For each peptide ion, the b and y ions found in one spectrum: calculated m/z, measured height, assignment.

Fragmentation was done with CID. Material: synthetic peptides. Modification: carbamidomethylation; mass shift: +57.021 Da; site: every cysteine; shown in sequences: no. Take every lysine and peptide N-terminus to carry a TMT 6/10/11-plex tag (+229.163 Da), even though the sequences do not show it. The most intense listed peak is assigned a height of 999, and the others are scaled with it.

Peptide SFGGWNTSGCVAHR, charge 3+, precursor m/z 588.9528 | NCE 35
picco 175.119 int. 114 <y1>
picco 312.178 int. 257 <y2>
picco 317.202 int. 57 <b1>
picco 321.661 int. 43 <y5(2+)>
picco 350.171 int. 128 <y6(2+)>
picco 383.215 int. 785 <y3>
picco 393.687 int. 185 <y7(2+)>
picco 444.211 int. 300 <y8(2+)>
picco 464.271 int. 57 <b2>
picco 482.283 int. 357 <y4>
picco 501.233 int. 285 <y9(2+)>
picco 521.292 int. 157 <b3>
picco 578.314 int. 999 <b4>
picco 622.783 int. 29 <y11(2+)>
picco 642.314 int. 285 <y5>
picco 651.294 int. 57 <y12(2+)>
picco 699.336 int. 956 <y6>
picco 764.393 int. 485 <b5>
picco 786.368 int. 599 <y7>
picco 795.870 int. 285 <b13(2+)>
picco 878.436 int. 342 <b6>
picco 887.415 int. 243 <y8>
picco 979.484 int. 86 <b7>
picco 1001.458 int. 29 <y9>
picco 1066.516 int. 57 <b8>
picco 1123.537 int. 29 <b9>
picco 1283.568 int. 29 <b10>
picco 1453.673 int. 14 <b12>

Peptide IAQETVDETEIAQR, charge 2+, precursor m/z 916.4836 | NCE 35
picco 303.178 int. 10 <y2>
picco 343.254 int. 220 <b1>
picco 374.215 int. 70 <y3>
picco 414.291 int. 200 <b2>
picco 487.299 int. 280 <y4>
picco 542.350 int. 230 <b3>
picco 616.341 int. 50 <y5>
picco 671.393 int. 330 <b4>
picco 717.389 int. 310 <y6>
picco 772.440 int. 220 <b5>
picco 846.432 int. 999 <y7>
picco 871.509 int. 240 <b6>
picco 961.458 int. 260 <y8>
picco 986.536 int. 959 <b7>
picco 1060.527 int. 150 <y9>
picco 1115.578 int. 260 <b8>
picco 1161.575 int. 390 <y10>
picco 1216.626 int. 60 <b9>
picco 1290.617 int. 230 <y11>
picco 1345.668 int. 320 <b10>
picco 1418.676 int. 180 <y12>
picco 1458.753 int. 210 <b11>
picco 1489.713 int. 699 <y13>
picco 1529.790 int. 100 <b12>
picco 1657.848 int. 130 <b13>

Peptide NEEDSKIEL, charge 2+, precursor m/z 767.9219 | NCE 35
picco 344.213 int. 60 <b1>
picco 473.256 int. 110 <b2>
picco 581.311 int. 270 <b6(2+)>
picco 596.319 int. 30 <y8(2+)>
picco 602.298 int. 110 <b3>
picco 637.853 int. 310 <b7(2+)>
picco 702.375 int. 999 <b8(2+)>
picco 717.325 int. 739 <b4>
picco 731.486 int. 50 <y4>
picco 804.357 int. 20 <b5>
picco 818.518 int. 609 <y5>
picco 933.545 int. 100 <y6>
picco 1062.588 int. 110 <y7>
picco 1191.631 int. 50 <y8>

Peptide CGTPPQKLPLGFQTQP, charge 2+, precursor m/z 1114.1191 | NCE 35
picco 390.201 int. 10 <b1>
picco 447.222 int. 10 <b2>
picco 548.270 int. 120 <b3>
picco 670.892 int. 70 <b8(2+)>
picco 719.418 int. 20 <b9(2+)>
picco 775.960 int. 100 <b10(2+)>
picco 790.409 int. 10 <y7>
picco 804.471 int. 50 <b11(2+)>
picco 840.488 int. 50 <y13(2+)>
picco 870.434 int. 50 <b6>
picco 878.005 int. 50 <b12(2+)>
picco 887.462 int. 80 <y8>
picco 919.522 int. 10 <y15(2+)>
picco 942.034 int. 220 <b13(2+)>
picco 992.558 int. 180 <b14(2+)>
picco 1000.546 int. 80 <y9>
picco 1056.587 int. 999 <b15(2+)>
picco 1227.692 int. 80 <b7>
picco 1340.776 int. 250 <b8>
picco 1357.804 int. 20 <y10>
picco 1550.913 int. 40 <b10>
picco 1582.915 int. 20 <y12>
picco 1607.934 int. 20 <b11>
picco 1679.968 int. 80 <y13>
picco 1755.003 int. 20 <b12>

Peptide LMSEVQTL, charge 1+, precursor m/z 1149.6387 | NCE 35
picco 343.254 int. 40 <b1>
picco 474.295 int. 130 <b2>
picco 561.327 int. 120 <b3>
picco 676.351 int. 10 <y6>
picco 690.369 int. 759 <b4>
picco 789.438 int. 799 <b5>
picco 807.392 int. 20 <y7>
picco 917.496 int. 999 <b6>
picco 1018.544 int. 739 <b7>